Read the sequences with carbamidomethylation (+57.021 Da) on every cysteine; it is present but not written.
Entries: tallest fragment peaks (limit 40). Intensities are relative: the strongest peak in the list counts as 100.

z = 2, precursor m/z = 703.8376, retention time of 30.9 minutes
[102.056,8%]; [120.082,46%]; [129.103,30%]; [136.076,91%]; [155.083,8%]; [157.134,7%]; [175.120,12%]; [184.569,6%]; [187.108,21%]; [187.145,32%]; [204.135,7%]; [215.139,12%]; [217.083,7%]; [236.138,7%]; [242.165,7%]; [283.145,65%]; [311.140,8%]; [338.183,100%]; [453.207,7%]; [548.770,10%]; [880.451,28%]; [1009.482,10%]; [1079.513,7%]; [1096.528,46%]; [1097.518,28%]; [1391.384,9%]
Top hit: YFSEGEIKDYR
Confidence in the match: 0.99
Error: +6.6 ppm
Bond coverage: 5 of 10
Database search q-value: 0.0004
Protein: Thioredoxin domain-containing protein (DDB_G0293378, Q54BW3)
Protein positions: 104-114
Organism: Dictyostelium discoideum
Precursor neutral mass: 1405.661 Da
Peak assignments: 102.06 immonium E; 120.08 immonium F; 136.08 immonium Y; 175.12 y1; 217.08 internal-SE; 283.15 a2; 311.14 b2; 338.18 y2; 453.21 y3; 548.77 y9²⁺; 880.45 y7; 1079.51 y9-NH3; 1096.53 y9

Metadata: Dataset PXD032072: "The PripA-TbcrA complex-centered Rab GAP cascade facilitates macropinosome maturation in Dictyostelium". Source organism: Dictyostelium discoideum. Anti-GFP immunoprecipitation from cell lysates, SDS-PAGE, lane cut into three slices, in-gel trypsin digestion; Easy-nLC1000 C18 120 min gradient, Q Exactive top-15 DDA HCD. Digest: trypsin. Acquisition: HCD on Q Exactive.